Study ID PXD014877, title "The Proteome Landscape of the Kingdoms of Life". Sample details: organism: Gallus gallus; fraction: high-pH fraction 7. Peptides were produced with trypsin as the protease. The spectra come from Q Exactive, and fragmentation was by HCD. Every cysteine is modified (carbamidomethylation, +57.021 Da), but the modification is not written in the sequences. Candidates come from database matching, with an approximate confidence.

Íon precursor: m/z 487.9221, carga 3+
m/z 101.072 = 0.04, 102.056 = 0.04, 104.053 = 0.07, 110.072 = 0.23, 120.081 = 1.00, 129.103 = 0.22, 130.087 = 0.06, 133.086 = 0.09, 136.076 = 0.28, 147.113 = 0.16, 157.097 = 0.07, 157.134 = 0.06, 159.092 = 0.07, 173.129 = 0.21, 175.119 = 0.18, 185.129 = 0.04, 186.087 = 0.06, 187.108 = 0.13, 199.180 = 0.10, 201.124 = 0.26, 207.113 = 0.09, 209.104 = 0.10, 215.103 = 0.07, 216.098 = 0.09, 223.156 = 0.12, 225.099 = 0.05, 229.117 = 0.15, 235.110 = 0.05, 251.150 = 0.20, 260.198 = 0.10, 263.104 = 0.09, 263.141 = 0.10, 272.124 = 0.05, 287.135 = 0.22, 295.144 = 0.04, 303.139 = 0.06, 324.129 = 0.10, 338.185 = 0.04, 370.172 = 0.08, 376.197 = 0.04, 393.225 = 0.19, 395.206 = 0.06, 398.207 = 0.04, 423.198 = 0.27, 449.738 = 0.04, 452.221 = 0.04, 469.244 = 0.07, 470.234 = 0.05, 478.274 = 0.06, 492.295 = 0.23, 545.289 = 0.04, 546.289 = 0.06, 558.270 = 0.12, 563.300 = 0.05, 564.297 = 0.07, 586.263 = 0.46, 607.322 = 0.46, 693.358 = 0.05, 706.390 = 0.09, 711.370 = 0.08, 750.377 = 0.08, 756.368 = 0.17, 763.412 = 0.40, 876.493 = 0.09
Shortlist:
  HADVYIGVDVFAR	99%
Modified residues: none; Error: +2.2 ppm; Intensity explained: 60%; Bonds covered: 10 of 12; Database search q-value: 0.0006; Protein: Cytosolic endo-beta-N-acetylglucosaminidase (ENGASE, P0C7A1); Location: 320-332; Order not shown by the fragments: H1-A2, F11-A12
Peak labels: {"imm. H": 110.072, "imm. F": 120.081, "internal GV-CO": 129.103, "imm. Y": 136.076, "internal GV": 157.097, "y(1)": 175.119, "internal DV-CO": 187.108, "b(2)": 209.104, "internal DV": 215.103, "internal VY": 263.141, "internal GVD": 272.124, "b(3)": 324.129, "y(3)-NH3": 376.197, "y(3)": 393.225, "a(4)": 395.206, "b(4)": 423.198, "y(4)": 492.295, "a(5)": 558.270, "b(5)": 586.263, "y(5)": 607.322, "y(6)": 706.390, "b(7)": 756.368, "y(7)": 763.412, "y(8)": 876.493}